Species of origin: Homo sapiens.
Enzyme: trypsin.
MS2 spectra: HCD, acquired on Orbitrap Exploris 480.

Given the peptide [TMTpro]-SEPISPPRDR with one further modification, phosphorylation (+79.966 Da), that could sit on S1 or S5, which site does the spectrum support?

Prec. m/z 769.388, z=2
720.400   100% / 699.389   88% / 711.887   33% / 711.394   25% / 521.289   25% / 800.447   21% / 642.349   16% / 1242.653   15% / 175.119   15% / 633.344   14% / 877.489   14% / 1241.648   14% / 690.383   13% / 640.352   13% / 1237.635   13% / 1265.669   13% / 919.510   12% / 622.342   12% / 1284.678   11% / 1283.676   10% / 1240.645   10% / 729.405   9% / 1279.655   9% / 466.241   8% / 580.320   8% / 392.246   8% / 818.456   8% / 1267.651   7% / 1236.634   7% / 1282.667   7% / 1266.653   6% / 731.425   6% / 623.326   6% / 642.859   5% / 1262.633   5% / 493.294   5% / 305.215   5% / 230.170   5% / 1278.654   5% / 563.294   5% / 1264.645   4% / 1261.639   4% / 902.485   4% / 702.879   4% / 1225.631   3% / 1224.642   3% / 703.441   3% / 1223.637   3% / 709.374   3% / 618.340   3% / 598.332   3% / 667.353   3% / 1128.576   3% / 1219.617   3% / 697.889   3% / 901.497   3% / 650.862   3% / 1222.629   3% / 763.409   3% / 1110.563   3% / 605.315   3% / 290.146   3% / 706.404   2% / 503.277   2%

Putting the modification on S5 matches b1 at 392.246, b2 at 521.289 and b4 at 731.425; putting it on S1 does not. [TMTpro]-SEPIS[Phospho]PPRDR, with S5 as the site.

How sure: 99%
Fragment ions: 175.119 (y1) | 290.146 (y2) | 305.215 (tag ion) | 392.246 (b1) | 466.241 (PPRD internal) | 493.294 (a2) | 503.277 (b2-H2O) | 521.289 (b2) | 618.340 (b3) | 622.342 (y5-H2O) | 623.326 (y5-NH3) | 633.344 (b9-H3PO4++) | 640.352 (y5) | 709.374 (y6-H3PO4) | 720.400 (parent-H3PO4++) | 731.425 (b4) | 800.447 (b5-H3PO4) | 919.510 (y8-H3PO4) | 1265.669 (b9-H3PO4)